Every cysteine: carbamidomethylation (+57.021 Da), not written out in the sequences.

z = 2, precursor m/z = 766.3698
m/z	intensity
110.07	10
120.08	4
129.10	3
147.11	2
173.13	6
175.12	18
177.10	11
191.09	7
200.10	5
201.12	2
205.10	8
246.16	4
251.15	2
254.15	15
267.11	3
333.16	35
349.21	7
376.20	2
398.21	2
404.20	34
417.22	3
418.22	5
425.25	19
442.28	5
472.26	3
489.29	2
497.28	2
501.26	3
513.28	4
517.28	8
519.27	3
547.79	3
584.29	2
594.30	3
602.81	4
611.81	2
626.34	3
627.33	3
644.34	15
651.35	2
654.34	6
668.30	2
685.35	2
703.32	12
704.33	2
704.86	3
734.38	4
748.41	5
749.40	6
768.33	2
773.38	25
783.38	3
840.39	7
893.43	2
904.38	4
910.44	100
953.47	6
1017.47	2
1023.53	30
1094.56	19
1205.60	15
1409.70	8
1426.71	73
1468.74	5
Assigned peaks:
y1 175.12
y7 904.38
y8 1017.47
b2 201.12
y6-CH4SO 703.32
b5-H2O 398.21
b6-H2O 497.28
a2 173.13
H immonium 110.07
Assignment: TVGSAVLHPTCSM[Oxidation]R (90%)
Chemical formula: C62H106N20O21S2; Theoretical neutral mass: 1530.7283 Da; Mass error: -2.1 ppm; Share of listed intensity explained: 9%; Bond coverage: 4 of 13; Organism: Streptomyces rimosus; Neutral mass: 1530.725 Da; Residues whose order the peaks leave open: T1-V2, G3-V6, H8-M13

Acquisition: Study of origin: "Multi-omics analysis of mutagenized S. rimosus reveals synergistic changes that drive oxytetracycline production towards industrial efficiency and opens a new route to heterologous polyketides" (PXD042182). Origin (species): Streptomyces rimosus subsp. rimosus. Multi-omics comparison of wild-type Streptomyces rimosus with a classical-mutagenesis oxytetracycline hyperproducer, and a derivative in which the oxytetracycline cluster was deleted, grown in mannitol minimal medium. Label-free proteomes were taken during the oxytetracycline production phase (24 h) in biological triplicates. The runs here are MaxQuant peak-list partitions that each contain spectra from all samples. The sample was digested using trypsin. Spectra from Q Exactive HF. Charge deconvolution was applied to those fragments whose charge was readable.